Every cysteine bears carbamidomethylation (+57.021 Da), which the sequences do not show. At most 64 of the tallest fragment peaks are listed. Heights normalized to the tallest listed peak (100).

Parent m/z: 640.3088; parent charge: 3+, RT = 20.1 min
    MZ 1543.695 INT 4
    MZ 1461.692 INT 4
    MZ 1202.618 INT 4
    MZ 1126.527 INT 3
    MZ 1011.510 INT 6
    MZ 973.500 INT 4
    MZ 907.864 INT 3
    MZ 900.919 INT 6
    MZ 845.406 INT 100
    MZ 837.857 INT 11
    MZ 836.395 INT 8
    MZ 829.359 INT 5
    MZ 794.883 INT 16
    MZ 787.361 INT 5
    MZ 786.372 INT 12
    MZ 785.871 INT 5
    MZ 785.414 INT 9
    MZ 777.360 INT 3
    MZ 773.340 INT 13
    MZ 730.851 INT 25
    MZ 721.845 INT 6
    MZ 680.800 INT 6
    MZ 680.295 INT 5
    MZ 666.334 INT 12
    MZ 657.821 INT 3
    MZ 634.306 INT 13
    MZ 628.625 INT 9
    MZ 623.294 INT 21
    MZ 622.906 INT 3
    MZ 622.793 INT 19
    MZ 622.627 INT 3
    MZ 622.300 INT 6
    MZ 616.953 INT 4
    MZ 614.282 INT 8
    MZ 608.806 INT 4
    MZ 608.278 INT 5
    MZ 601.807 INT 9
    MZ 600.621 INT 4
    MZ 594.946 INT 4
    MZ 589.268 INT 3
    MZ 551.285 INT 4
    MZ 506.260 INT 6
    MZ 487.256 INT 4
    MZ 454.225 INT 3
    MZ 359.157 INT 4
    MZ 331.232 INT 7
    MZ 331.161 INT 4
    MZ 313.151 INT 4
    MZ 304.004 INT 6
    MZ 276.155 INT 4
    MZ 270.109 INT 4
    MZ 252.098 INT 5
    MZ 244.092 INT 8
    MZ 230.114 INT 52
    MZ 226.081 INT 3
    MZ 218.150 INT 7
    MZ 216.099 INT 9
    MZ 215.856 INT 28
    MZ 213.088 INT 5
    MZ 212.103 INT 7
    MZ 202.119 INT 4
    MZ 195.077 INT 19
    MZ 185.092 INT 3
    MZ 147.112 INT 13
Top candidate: TQTQEETQNQERDLAK
Confidence in the match: firm
Could also be: none found
Modifications: none | Elemental formula: C76H127N25O33 | Calculated monoisotopic mass: 1917.9028 Da | Precursor mass error: +0.9 ppm | Cleavages seen: 10 of 15 | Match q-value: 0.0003 | Protein: A-kinase anchoring protein 12 (AKAP12, A0A3Q1MSB2) | Protein's organism: Bos taurus | Observed mass: 1917.905 Da
What each peak is: 147.112 = y1, 202.119 = a2, 212.103 = b2-H2O, 213.088 = b2-NH3, 218.150 = y2, 230.114 = b2, 313.151 = b3-H2O, 331.161 = b3, 331.232 = y3, 359.157 = int TQE, 487.256 = y8++, 551.285 = y9++, 601.807 = y10++, 634.306 = precursor-H2O+++, 657.821 = y11-NH3++, 666.334 = y11++, 721.845 = y12-H2O++, 730.851 = y12++, 785.871 = y13-H2O++, 786.372 = y13-NH3++, 794.883 = y13++, 836.395 = y14-H2O++, 845.406 = y14++, 900.919 = y15-NH3++, 973.500 = y8, 1202.618 = y10

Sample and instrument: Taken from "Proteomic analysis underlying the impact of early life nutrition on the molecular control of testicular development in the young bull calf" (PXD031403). Sampled organism(s): Bos taurus. Experimental condition: material: testes parenchyma. Proteins were proteolysed with trypsin. MS instrument: Q Exactive | fragmentation: HCD.